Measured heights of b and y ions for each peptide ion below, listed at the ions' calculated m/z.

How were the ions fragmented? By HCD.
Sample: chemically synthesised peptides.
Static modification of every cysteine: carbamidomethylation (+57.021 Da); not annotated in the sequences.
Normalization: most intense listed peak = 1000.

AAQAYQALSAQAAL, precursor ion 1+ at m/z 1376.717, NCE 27
271.1401[125] "b3"
342.1772[232] "b4"
402.2347[33] "y4"
473.2718[18] "y5"
505.2405[345] "b5"
560.3038[27] "y6"
633.2991[393] "b6"
673.3879[87] "y7"
704.3362[957] "b7"
744.4250[62] "y8"
817.4203[1000] "b8"
872.4836[79] "y9"
904.4523[575] "b9"
975.4894[332] "b10"
1035.5470[43] "y10"
1103.5480[376] "b11"
1174.5851[791] "b12"
1234.6426[18] "y12"
1245.6222[242] "b13"

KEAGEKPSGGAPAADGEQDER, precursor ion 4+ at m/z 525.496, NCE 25
175.1190[29] "y1"
274.1272[98] "y4^2"
304.1616[106] "y2"
329.1819[23] "b3"
367.1592[68] "y6^2"
370.5244[21] "b12^3"
417.8824[54] "b14^3"
419.1885[237] "y3"
424.6727[123] "y7^2"
456.2248[36] "b15^3"
506.7565[434] "b11^2"
515.2460[64] "b5"
547.2471[560] "y4"
555.2829[37] "b12^2"
590.8015[1000] "b13^2"
626.3200[532] "b14^2"
676.2897[105] "y5"
683.8335[269] "b15^2"
712.3442[183] "b16^2"
733.3111[178] "y6"
776.8655[77] "b17^2"
848.3381[153] "y7"
1012.5058[26] "b11"

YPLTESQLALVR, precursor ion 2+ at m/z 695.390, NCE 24
175.1190[100] "y1"
261.1234[286] "b2"
274.1874[76] "y2"
374.2074[185] "b3"
387.2714[79] "y3"
458.3085[109] "y4"
475.2551[107] "b4"
565.3324[56] "y10^2"
571.3926[73] "y5"
604.2977[103] "b5"
613.8588[1000] "y11^2"
691.3297[14] "b6"
699.4512[74] "y6"
786.4832[304] "y7"
819.3883[32] "b7"
915.5258[322] "y8"
932.4724[36] "b8"
1003.5095[17] "b9"
1016.5735[617] "y9"
1116.5935[35] "b10"
1129.6576[424] "y10"
1215.6620[48] "b11"
1226.7103[55] "y11"

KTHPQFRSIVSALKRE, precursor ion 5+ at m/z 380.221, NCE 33
148.0604[131] "y1"
232.6344[37] "b4^2"
273.1739[146] "y4^2"
299.1681[102] "b7^3"
304.1616[262] "y2"
308.6925[99] "y5^2"
352.2085[257] "y6^2"
367.2088[53] "b3"
401.7427[122] "y7^2"
432.2565[1000] "y3"
435.9261[53] "y11^3"
478.6123[130] "y12^3"
510.9632[193] "y13^3"
545.3406[535] "y4"
548.3065[83] "b9^2"
616.3777[190] "y5"
653.3855[195] "y11^2"
703.4097[681] "y6"
717.4148[371] "y12^2"
802.4781[107] "y7"

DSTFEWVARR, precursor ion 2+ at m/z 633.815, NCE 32
175.1190[240] "y1"
203.0663[38] "b2"
304.1139[51] "b3"
331.2201[14] "y2"
344.2061[183] "y5^2"
402.2572[45] "y3"
408.7274[32] "y6^2"
451.1823[24] "b4"
482.2616[71] "y7^2"
501.3256[46] "y4"
532.7855[82] "y8^2"
576.3015[1000] "y9^2"
580.2249[46] "b5"
687.4049[91] "y5"
766.3043[23] "b6"
816.4475[55] "y6"
865.3727[10] "b7"
963.5159[26] "y7"
1092.5109[103] "b9"

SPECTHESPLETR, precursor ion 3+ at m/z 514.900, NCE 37
175.1190[217] "y1"
185.0921[276] "b2"
276.1666[871] "y2"
308.1767[312] "y5^2"
314.1347[64] "b3"
351.6927[31] "y6^2"
356.6396[69] "b6^2"
405.2092[284] "y3"
421.1609[298] "b7^2"
464.6769[23] "b8^2"
474.1653[7] "b4"
484.7434[298] "y8^2"
513.2033[9] "b9^2"
518.2933[321] "y4"
535.2673[99] "y9^2"
575.2130[10] "b5"
615.3461[1000] "y5"
679.8039[238] "y11^2"
684.7905[8] "b12^2"
702.3781[907] "y6"
712.2719[45] "b6"
728.3303[94] "y12^2"
831.4207[566] "y7"
841.3145[65] "b7"
928.3465[19] "b8"
968.4796[175] "y8"
1069.5272[83] "y9"
1138.4834[4] "b10"
1229.5579[22] "y10"
1358.6005[7] "y11"

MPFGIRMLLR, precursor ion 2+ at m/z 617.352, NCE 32
175.1190[1000] "y1"
229.1005[124] "b2"
288.2030[42] "y2"
344.7180[27] "y5^2"
376.1689[134] "b3"
401.2871[27] "y3"
429.7708[45] "y7^2"
433.1904[34] "b4"
473.7537[54] "b8^2"
503.3050[107] "y8^2"
530.2957[26] "b9^2"
532.3276[108] "y4"
546.2745[24] "b5"
551.8313[346] "y9^2"
688.4286[26] "y5"
702.3755[75] "b6"
858.5342[36] "y7"
946.5001[112] "b8"
1005.6026[40] "y8"
1059.5842[549] "b9"
1102.6554[25] "y9"